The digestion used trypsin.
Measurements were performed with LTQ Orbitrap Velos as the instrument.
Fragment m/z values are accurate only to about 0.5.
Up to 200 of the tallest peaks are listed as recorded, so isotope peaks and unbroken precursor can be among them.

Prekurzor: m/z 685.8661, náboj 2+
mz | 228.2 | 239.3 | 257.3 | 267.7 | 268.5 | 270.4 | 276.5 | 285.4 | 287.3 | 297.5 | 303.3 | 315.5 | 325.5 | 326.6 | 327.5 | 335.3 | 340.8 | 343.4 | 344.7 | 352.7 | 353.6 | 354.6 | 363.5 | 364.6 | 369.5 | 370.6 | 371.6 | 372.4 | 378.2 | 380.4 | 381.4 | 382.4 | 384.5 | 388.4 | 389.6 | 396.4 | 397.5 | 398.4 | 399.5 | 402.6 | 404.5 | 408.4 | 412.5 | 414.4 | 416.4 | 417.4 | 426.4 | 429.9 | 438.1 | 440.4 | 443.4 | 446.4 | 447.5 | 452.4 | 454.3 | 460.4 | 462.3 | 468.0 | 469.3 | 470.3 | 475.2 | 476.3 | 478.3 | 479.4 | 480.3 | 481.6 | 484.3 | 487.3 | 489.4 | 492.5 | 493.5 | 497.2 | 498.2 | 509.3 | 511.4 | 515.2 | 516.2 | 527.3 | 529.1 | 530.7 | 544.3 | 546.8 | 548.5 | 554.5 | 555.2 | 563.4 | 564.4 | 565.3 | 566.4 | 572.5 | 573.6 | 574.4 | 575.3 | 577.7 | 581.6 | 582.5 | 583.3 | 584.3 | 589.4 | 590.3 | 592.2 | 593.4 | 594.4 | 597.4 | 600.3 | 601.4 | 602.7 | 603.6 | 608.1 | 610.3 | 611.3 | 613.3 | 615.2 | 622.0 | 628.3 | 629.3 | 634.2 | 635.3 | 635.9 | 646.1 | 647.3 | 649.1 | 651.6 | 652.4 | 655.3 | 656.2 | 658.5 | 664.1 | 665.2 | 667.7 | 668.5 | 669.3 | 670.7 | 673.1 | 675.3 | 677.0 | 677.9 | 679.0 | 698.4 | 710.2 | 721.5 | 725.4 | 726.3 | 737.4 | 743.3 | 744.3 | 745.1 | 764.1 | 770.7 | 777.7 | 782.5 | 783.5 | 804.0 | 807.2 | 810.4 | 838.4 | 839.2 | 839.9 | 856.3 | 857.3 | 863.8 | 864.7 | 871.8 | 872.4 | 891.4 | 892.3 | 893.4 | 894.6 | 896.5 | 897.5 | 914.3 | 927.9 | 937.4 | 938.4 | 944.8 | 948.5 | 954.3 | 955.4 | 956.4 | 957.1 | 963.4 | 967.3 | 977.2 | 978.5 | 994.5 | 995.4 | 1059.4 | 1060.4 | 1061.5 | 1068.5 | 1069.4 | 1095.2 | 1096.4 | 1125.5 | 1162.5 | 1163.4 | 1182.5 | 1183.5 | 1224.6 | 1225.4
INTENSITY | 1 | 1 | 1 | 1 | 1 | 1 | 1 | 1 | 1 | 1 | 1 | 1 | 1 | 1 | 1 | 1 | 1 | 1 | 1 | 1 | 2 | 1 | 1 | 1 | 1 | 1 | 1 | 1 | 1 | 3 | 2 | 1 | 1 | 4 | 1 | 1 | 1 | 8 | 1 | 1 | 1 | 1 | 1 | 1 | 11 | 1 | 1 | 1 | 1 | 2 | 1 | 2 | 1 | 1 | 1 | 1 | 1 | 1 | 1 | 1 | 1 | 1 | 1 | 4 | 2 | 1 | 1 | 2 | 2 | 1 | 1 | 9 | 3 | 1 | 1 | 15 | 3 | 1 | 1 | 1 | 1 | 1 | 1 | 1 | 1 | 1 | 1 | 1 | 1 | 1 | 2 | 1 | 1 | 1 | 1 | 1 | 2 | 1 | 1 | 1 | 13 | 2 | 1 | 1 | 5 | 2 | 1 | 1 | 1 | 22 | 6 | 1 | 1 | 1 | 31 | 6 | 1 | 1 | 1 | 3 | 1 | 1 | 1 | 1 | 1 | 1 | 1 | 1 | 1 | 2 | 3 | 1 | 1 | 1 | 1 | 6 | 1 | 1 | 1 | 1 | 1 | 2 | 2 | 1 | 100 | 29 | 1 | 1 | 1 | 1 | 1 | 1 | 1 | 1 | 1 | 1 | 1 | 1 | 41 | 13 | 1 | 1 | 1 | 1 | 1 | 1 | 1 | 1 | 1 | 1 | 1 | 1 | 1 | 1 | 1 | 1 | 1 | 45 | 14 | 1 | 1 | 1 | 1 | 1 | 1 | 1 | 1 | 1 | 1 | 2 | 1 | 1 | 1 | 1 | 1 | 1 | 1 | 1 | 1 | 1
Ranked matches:
- TSGGIVLPGNAQEK: 99%
Modified residues: none; Precursor error: -1.8 ppm; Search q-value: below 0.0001; Neutral mass: 1369.718 Da; Residues whose order the peaks leave open: T1-S2, G3-I5, G9-K14
Ions assigned:
mz,ion
646.1,y6+
743.3,y7+ +P
856.3,y8+ +L
955.4,y9+ +V
592.2,y12++ +GGI
416.4,b5+
515.2,b6+ +V
628.3,b7+ +L
497.2,b6-H2O+
610.3,b7-H2O+
600.3,a7+
677.0,parent-H2O++
417.4,b5+ isotope
498.2,b6-H2O+ isotope
516.2,b6+ isotope
611.3,b7-H2O+ isotope
647.3,y6+ isotope
744.3,y7+ isotope
857.3,y8+ isotope
956.4,y9+ isotope